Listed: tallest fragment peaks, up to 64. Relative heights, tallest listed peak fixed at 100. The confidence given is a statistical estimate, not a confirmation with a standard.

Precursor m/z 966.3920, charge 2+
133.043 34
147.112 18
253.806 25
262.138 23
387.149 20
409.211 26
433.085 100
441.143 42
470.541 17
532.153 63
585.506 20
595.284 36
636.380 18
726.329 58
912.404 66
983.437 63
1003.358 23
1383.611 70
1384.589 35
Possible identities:
1) C(cam)EC(cam)VGDDIAWMWFDK	secure, 99%
Chemical formula: C85H118N20O26S3
Calculated mass: 1930.7688 Da
Precursor mass error: +0.3 ppm
Explained intensity: 55%
From protein: phosphoenolpyruvate carboxykinase (GTP) (NEMVEDRAFT_v1g166171, A7S417)
Position in protein: 301-315
Species: Nematostella vectensis
Neutral mass: 1930.769 Da
Order not shown by the fragments: C1-V4, G5-I8
Ions assigned: 147.11 is y1; 262.14 is y2; 409.21 is y3; 595.28 is y4; 726.33 is y5; 912.40 is y6; 983.44 is y7; 1383.61 is y11; 133.04 is a1; 387.15 is int. VGDD

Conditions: Sample organism: Nematostella vectensis. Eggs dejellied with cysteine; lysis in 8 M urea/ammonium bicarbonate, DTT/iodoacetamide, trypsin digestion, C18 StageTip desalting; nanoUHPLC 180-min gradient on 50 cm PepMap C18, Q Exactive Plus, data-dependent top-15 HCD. The enzyme used for digestion was trypsin. Where isotope peaks gave a fragment's charge, it was converted to its singly charged m/z.